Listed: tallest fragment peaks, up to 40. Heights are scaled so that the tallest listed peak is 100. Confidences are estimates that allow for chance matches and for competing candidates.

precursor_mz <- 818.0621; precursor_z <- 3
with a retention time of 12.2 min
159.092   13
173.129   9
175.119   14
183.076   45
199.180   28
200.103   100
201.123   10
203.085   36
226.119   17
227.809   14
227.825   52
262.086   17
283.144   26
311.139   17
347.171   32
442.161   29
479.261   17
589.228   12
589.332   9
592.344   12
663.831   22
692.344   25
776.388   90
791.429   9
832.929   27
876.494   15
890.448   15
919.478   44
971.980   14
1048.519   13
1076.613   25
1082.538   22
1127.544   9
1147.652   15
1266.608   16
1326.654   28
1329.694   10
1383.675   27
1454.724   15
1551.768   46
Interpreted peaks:
919.478: y8
1082.538: y9
1326.654: y11
663.831: y11²⁺
1383.675: y12
692.344: y12²⁺
1454.724: y13
1551.768: y14
776.388: y14²⁺
832.929: y15²⁺
890.448: y16²⁺
971.980: y17²⁺
200.103: b2
347.171: b3
183.076: b2-NH3
226.119: int. PAG
283.144: int. FY-CO
311.139: int. FY
442.161: int. YYD
589.228: int. FYYD
Best hit: AQFYYDLPAGPFYGFNRPNSK
Confidence: 0.99
Also possible: nothing close
Mods: none | Chemical formula: C117H158N28O31 | Theoretical neutral mass: 2451.1648 Da | Explained intensity: 66% | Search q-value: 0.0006 | Measured neutral mass: 2451.164 Da | Residues whose order the peaks leave open: A1-Q2, P11-F12, G14-K21

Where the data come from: Digestion enzyme: trypsin. The instrument in this experiment was Orbitrap Exploris 240.